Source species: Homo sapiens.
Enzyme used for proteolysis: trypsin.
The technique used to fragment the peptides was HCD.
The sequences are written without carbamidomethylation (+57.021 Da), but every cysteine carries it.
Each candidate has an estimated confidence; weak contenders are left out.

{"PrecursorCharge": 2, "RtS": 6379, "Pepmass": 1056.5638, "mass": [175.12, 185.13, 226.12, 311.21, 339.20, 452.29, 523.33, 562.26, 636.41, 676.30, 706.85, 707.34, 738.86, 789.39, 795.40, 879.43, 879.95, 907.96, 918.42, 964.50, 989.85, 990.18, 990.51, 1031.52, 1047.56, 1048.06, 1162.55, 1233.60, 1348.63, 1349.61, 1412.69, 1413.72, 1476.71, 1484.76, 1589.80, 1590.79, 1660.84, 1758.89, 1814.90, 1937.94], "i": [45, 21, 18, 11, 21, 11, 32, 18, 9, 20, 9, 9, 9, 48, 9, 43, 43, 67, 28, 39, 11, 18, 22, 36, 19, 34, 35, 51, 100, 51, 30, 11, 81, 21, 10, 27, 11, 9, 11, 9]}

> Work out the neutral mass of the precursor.
With 1.00728 as the proton mass, (m/z − 1.00728) × 2 = 2111.113 Da.

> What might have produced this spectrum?
ALLGPALKDAMLELNASNDR
Confidence: confident

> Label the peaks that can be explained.
y12 1348.63 | y13 1476.71 | y17^2 907.96 | y11 1233.60 | y7 789.39 | y1 175.12 | y18^2 964.50 | y9 1031.52 | y10 1162.55 | precursor-NH3^2 1048.06 | b6 523.33 | y8 918.42 | b2 185.13 | internal LGPA 339.20 | y6 676.30 | precursor-H2O^2 1047.56 | internal GPA 226.12 | y5 562.26 | y17 1814.90 | y15 1660.84 | b5 452.29 | y14 1589.80 | b7 636.41 | y14^2 795.40 | y13^2 738.86

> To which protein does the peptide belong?
Replication factor C subunit 2 (RFC2, P35250), residues 92 to 111.

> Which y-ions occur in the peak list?
y1, y5, y6, y7, y8, y9, y10, y11, y12, y13, y14, y15, y17 and y18.

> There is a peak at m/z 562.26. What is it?
The peak at m/z 562.26 is the ion y5, which here means the last 5 residues (ASNDR), charge 1+.